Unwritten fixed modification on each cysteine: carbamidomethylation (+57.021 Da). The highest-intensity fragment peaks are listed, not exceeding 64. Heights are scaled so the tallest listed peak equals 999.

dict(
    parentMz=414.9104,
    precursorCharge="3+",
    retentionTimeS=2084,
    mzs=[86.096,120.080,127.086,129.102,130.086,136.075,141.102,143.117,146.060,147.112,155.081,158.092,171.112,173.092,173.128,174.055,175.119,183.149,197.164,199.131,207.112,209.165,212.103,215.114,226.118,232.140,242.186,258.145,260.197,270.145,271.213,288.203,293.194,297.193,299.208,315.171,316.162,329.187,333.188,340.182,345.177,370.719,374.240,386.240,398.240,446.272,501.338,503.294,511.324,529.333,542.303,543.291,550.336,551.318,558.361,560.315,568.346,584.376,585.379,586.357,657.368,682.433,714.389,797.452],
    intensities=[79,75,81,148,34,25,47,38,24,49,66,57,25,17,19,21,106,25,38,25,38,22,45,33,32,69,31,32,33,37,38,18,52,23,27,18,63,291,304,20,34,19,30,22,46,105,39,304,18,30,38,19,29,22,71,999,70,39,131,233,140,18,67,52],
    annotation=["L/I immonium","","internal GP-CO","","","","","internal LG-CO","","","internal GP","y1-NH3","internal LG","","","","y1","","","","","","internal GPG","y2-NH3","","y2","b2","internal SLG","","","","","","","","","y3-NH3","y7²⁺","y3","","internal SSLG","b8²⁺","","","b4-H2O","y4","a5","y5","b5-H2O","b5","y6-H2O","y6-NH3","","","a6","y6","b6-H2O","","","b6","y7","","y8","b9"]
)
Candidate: KLSSLGPGGLTGR
Estimated probability: 99%
Other candidates: none close
Modifications: none | Mass error: +0.1 ppm | Share of listed intensity explained: 75%

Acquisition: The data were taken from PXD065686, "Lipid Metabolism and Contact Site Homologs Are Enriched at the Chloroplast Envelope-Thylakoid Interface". organism=Lathyrus oleraceus. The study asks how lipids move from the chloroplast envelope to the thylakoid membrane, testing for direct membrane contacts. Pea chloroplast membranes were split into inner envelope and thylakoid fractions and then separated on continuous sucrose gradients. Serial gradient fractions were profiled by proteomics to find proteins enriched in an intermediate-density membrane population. Conditions of this sample: material: chloroplast membrane fraction; extract: sucrose gradient membrane fraction, in-gel tryptic digest. The protease used was trypsin. MS/MS acquired on Orbitrap Eclipse.